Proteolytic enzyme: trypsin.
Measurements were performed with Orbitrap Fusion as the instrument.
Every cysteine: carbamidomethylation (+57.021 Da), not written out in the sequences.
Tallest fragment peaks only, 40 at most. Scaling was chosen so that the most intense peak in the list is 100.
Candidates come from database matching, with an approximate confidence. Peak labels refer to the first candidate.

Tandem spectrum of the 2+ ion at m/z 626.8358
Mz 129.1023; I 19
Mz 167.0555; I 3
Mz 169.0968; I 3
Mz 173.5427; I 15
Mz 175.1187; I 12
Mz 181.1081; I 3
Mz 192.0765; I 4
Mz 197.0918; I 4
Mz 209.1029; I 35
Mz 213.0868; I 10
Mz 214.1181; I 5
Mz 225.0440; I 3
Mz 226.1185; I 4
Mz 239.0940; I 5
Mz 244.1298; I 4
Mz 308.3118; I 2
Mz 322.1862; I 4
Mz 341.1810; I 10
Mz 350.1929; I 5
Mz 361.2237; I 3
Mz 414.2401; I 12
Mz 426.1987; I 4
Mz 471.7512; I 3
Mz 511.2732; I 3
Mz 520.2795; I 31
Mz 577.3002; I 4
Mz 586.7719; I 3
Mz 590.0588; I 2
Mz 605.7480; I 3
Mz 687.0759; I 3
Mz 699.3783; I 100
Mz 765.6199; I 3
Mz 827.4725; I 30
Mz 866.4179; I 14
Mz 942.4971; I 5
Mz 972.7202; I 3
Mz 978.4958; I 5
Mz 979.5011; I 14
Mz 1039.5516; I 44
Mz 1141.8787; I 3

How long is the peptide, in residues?
11 residues.

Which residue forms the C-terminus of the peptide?
R (arginine).

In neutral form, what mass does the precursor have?
Neutral mass: 1251.657 Da; formula: (m/z − 1.00728) × 2.

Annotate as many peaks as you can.
y1 = 175.1187; y6 = 699.3783; y6++ = 350.1929; y7 = 827.4725; y7++ = 414.2401; y8 = 942.4971; y8++ = 471.7512; y9 = 1039.5516; y9++ = 520.2795; y10++ = 577.3002; b2 = 214.1181; b4 = 426.1987; y9-H2O++ = 511.2732; b2-NH3 = 197.0918; internal PD = 213.0868; internal PQ = 226.1185; internal DK = 244.1298; internal PDK = 341.1810

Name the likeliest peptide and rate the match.
  VNPDKPQEAVR: 99%

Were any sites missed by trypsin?
Count: 0.

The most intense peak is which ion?
The ion y6 gives the peak at m/z 699.3783; it corresponds to the last 6 residues (PQEAVR), charge 1+.

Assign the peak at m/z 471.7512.
It is y8++ at m/z 471.7512: the last 8 residues (DKPQEAVR), charge 2+.

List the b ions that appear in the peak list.
b2 and b4.